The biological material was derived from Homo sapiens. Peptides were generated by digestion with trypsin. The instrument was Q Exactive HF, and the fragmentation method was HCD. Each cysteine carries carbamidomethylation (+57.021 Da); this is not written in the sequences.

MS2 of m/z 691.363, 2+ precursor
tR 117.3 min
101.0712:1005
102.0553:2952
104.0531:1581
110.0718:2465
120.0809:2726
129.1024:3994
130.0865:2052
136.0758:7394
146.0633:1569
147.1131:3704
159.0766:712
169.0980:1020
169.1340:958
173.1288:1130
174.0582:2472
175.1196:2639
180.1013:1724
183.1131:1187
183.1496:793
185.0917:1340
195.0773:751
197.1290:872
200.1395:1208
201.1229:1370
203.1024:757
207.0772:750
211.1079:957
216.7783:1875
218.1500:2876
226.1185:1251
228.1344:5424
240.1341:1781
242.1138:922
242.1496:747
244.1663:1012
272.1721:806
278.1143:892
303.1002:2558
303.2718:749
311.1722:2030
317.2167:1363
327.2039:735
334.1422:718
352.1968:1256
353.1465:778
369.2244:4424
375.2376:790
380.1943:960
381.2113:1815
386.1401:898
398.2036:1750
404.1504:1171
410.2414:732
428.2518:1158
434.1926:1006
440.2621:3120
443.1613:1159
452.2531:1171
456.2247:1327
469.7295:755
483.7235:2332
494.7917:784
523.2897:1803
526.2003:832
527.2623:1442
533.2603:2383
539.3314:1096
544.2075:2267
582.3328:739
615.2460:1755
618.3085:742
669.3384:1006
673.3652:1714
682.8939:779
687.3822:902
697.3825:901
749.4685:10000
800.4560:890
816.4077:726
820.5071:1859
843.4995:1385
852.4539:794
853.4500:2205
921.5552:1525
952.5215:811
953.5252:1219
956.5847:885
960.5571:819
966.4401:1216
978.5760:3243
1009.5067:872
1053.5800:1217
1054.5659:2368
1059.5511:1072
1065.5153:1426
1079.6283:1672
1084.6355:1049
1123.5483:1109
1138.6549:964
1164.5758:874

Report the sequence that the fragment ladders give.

At charge 2+, a precursor m/z of 691.363 gives a neutral mass of 1380.711 Da.

y series from the C-terminal end, starting value H2O + H+ (19.018):
y1 175.1196: +156.1018 = R
y2 272.1721: +97.0525 = P
y3 369.2244: +97.0523 = P
y4 440.2621: +71.0377 = A
y5 539.3314: +99.0693 = V
y7 749.4685: +210.1371 = a gap that may be L/I + P (this step gives no order)
y8 820.5071: +71.0386 = A
y9 921.5552: +101.0481 = T
y10 978.5760: +57.0208 = G
y11 1079.6283: +101.0523 = T
Gap from the last y ion to MH+: 302.09 = a stretch that the mass alone does not identify

Reading the b ions from the N-terminus, with a proton (1.007) as the start:
b1 174.0582: +173.0509 = M with the terminal +42.01
b2 303.1002: +129.0420 = E
b3 404.1504: +101.0502 = T

These steps get as far as [Acetyl]-METGTA(210.1371 Da)VAPPR, leaving the gaps open.

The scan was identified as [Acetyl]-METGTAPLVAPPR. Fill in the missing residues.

- PL: calculated 210.137, observed 210.1371
The whole peptide comes to 1380.707 Da, against 1380.711 measured.

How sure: 99%
Assignments:
102.06 E immonium
104.05 M immonium
146.06 a_1
174.06 b_1
175.12 y_1
272.17 y_2
303.10 b_2
352.20 y_3-NH3
369.22 y_3
375.24 y_7^2
386.14 b_3-H2O
404.15 b_3
440.26 y_4
443.16 b_4-H2O
539.33 y_5
544.21 b_5-H2O
615.25 b_6-H2O
749.47 y_7
820.51 y_8
921.56 y_9
960.56 y_10-H2O
978.58 y_10
1079.63 y_11